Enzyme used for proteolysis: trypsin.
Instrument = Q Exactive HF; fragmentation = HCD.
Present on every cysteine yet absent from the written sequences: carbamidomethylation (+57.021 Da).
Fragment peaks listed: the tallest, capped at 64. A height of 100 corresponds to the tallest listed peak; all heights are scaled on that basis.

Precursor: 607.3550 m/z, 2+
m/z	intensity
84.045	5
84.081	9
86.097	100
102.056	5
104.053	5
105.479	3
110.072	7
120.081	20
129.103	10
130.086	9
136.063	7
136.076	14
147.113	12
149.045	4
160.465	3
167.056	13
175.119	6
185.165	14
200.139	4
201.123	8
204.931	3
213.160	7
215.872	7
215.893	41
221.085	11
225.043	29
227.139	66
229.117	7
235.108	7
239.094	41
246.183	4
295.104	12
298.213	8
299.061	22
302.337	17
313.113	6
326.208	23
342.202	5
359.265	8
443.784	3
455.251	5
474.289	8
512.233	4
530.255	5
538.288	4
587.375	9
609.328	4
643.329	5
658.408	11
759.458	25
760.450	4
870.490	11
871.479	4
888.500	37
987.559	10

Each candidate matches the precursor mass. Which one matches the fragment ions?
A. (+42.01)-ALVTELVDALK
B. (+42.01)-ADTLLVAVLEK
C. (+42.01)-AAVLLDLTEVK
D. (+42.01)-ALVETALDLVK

The answer is D, (+42.01)-ALVETALDLVK.

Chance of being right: 99%
Ions assigned:
m/z 147.11: y1
m/z 246.18: y2
m/z 359.27: y3
m/z 474.29: y4
m/z 587.38: y5
m/z 658.41: y6
m/z 759.46: y7
m/z 888.50: y8
m/z 987.56: y9
m/z 227.14: b2
m/z 326.21: b3
m/z 455.25: b4
m/z 129.10: y1-H2O
m/z 130.09: y1-NH3
m/z 870.49: y8-H2O
m/z 871.48: y8-NH3
m/z 538.29: b5-H2O
m/z 609.33: b6-H2O
m/z 298.21: a3
m/z 185.17: int LV-CO
m/z 201.12: int VE-CO
m/z 213.16: int LV
m/z 229.12: int VE
m/z 342.20: int LVE
m/z 84.05: imm(E-H2O)
m/z 84.08: imm(K-NH3)
m/z 86.10: imm(L/I)
m/z 102.06: imm(E)